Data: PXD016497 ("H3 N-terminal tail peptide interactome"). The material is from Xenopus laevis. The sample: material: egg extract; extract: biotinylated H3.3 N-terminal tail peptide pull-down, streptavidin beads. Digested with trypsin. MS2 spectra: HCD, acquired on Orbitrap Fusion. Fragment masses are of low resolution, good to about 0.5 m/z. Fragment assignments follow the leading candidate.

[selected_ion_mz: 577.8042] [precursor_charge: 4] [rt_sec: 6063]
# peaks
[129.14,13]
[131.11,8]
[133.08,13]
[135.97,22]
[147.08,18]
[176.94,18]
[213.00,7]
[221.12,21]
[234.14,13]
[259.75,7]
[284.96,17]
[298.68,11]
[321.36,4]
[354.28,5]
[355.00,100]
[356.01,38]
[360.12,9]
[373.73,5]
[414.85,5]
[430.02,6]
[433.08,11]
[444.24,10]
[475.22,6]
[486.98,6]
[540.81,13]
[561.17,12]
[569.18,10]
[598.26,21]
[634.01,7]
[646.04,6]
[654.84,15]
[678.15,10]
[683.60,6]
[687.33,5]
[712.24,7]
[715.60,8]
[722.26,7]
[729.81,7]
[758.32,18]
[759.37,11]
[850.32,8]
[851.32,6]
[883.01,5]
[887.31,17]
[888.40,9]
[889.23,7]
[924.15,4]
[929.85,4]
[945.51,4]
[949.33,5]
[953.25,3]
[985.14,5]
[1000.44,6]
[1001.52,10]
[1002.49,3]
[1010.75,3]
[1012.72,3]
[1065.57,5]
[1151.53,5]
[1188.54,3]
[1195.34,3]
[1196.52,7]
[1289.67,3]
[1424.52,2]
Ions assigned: 355.00 = y9-H2O+++ | 135.97 = Y immonium | 598.26 = y10++ | 758.32 = b6 | 147.08 = y1 | 887.31 = b7 | 654.84 = y11++ | 234.14 = y2 | 540.81 = y9++ | 129.14 = y1-H2O | 433.08 = b3 | 759.37 = b6 isotope | 678.15 = y17+++ | 444.24 = b7++ | 888.40 = b7 isotope | 850.32 = y7 | 722.26 = y6 | 729.81 = b12++ | 475.22 = y8++ | 1000.44 = b8 | 949.33 = y8 | 1195.34 = y10
Shortlist:
  YLRIPDEIIDMVKEEVMSK, probability 0.99
Modified residues: none
Chemical formula: C102H170N24O32S2
Theoretical neutral mass: 2307.1854 Da
Precursor mass error: +1.0 ppm
Backbone bonds with an ion: 12 of 18
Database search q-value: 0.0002